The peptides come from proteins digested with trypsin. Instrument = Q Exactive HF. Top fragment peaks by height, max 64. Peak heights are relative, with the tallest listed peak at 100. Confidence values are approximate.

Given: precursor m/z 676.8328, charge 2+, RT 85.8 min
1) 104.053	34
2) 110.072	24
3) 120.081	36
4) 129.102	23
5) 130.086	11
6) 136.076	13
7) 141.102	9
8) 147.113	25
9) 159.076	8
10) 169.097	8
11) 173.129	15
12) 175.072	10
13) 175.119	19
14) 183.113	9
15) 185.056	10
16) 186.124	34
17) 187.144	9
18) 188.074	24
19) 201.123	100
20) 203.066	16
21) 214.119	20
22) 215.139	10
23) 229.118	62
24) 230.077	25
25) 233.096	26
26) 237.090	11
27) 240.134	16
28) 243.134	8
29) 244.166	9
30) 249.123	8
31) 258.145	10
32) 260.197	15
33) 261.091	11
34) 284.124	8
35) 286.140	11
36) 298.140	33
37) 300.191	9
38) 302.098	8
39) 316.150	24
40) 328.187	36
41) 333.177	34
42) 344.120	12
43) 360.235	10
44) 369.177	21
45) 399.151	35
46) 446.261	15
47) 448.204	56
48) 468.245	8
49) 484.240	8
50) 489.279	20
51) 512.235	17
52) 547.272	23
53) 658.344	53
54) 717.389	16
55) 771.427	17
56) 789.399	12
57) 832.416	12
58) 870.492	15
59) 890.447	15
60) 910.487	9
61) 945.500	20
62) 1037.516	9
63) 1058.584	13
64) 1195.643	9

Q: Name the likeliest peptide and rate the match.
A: DSIFTIEVDGEK 99%

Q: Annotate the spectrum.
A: 448.204 y4; 120.081 Imm-F; 333.177 y3; 298.140 b3-H2O; 147.113 y1; 316.150 b3; 547.272 y5; 129.102 y1-H2O; 203.066 b2; 890.447 y8; 789.399 y7; 130.086 y1-NH3; 185.056 b2-H2O; 175.072 a2; 258.145 y2-H2O; 1037.516 y9; 302.098 DGE internal

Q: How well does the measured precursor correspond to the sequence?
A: m/z calculated: 676.8326. Resulting error: +0.2 ppm.

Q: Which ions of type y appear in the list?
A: y1, y3, y4, y5, y7, y8 and y9.

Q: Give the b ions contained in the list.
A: b2 and b3.